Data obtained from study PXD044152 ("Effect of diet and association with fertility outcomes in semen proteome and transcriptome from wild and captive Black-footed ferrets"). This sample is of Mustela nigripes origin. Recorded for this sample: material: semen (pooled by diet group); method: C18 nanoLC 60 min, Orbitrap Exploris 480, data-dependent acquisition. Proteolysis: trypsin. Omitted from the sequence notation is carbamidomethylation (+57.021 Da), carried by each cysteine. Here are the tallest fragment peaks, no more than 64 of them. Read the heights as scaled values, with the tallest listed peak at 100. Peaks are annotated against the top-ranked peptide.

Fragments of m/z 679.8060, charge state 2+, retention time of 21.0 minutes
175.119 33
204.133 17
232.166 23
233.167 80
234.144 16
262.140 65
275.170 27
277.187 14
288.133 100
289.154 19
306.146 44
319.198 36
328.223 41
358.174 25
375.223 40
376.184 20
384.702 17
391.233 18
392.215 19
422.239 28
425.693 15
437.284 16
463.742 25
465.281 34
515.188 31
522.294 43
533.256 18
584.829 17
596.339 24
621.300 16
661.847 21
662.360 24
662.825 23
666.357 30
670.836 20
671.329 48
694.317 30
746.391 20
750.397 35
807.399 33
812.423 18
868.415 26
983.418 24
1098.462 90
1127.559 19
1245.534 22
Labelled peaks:
204.133: y2 +GK
275.170: y3 +A
422.239: y4 +F
983.418: y9
1098.462: y10 +D
1245.534: y11 +F
376.184: b3 +IFD
425.693: y8-H2O(2+)
358.174: b3-H2O
233.167: a2
Candidate: IFDDGTCQFAGK
Certainty: confident
Mass error: +0.1 ppm
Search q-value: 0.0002
Neutral mass: 1357.597 Da